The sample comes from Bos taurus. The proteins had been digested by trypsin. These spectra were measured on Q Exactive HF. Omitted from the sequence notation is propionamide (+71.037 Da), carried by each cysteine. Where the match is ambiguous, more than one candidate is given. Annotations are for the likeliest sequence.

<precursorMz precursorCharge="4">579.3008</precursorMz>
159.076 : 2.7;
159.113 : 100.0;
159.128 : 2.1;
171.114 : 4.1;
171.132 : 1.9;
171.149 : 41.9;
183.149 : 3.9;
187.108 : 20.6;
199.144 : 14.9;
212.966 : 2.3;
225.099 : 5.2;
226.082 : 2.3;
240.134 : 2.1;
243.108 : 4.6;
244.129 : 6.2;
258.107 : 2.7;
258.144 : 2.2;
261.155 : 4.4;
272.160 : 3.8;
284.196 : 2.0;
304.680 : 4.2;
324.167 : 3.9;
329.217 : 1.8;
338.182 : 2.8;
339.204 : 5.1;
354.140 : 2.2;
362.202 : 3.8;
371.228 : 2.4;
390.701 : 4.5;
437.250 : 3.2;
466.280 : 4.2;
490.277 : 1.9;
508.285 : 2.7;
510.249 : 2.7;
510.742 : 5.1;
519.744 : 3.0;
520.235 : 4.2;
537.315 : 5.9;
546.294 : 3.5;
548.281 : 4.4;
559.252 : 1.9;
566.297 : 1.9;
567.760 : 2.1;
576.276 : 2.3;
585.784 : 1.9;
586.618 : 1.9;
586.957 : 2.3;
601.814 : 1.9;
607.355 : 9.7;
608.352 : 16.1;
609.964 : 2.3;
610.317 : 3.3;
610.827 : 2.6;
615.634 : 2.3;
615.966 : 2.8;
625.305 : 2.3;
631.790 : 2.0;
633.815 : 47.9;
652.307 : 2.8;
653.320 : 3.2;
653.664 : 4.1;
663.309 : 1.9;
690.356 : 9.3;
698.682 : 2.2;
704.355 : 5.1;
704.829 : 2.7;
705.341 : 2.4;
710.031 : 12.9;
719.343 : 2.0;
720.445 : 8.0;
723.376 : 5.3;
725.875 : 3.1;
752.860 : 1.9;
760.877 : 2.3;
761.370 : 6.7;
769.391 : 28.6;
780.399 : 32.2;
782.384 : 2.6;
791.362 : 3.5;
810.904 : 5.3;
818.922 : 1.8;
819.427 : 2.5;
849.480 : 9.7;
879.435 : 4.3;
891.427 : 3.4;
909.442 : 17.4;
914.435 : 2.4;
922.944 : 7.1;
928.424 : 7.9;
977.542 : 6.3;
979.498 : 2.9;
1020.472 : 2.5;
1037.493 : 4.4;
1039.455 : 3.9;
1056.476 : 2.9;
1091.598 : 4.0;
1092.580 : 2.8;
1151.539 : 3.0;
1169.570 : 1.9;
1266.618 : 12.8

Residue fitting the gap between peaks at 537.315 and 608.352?
Observed 71.037, residue mass 71.037, matched to alanine (A).

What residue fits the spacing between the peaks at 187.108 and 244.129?
The spacing comes out at 57.021. That corresponds to glycine (G), residue mass 57.021.

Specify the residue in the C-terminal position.
Lysine, K.

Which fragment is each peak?
159.113 -> a2, 171.114 -> int GL, 187.108 -> b2, 225.099 -> int SH, 243.108 -> int QN, 244.129 -> b3, 258.107 -> int EQ, 284.196 -> int GLI, 304.680 -> y5++, 324.167 -> int SHV, 338.182 -> int ISH, 339.204 -> b4-H2O, 371.228 -> int GLIS, 390.701 -> y7++, 437.250 -> int ISHV, 466.280 -> y3, 510.249 -> y9-H2O++, 510.742 -> y9-NH3++, 537.315 -> y4, 567.760 -> y10-NH3++, 576.276 -> y10++, 586.618 -> y15+++, 586.957 -> y15+++ 13C, 608.352 -> y5, 615.634 -> y16+++, 615.966 -> y16+++ 13C, 631.790 -> y11-NH3++, 653.320 -> y17+++, 704.829 -> y12++, 710.031 -> y19+++, 723.376 -> y6, 752.860 -> y13-NH3++, 761.370 -> y13++, 780.399 -> y7, 810.904 -> y14++, 879.435 -> y15++, 891.427 -> y8-H2O, 909.442 -> y8, 914.435 -> y16-NH3++, 922.944 -> y16++, 979.498 -> y17++, 1020.472 -> y9-NH3, 1037.493 -> y9, 1151.539 -> y10

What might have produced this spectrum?
SVGLISHVLEQNQEGDAAYRK
Match confidence: 99%
Also possible: -

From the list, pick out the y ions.
y3, y4, y5, y6, y7, y8, y9, y10, y12, y13, y14, y15, y16, y17 and y19.

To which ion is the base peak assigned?
The ion a2 accounts for m/z 159.113: the first 2 residues (SV), charge 1+, minus CO.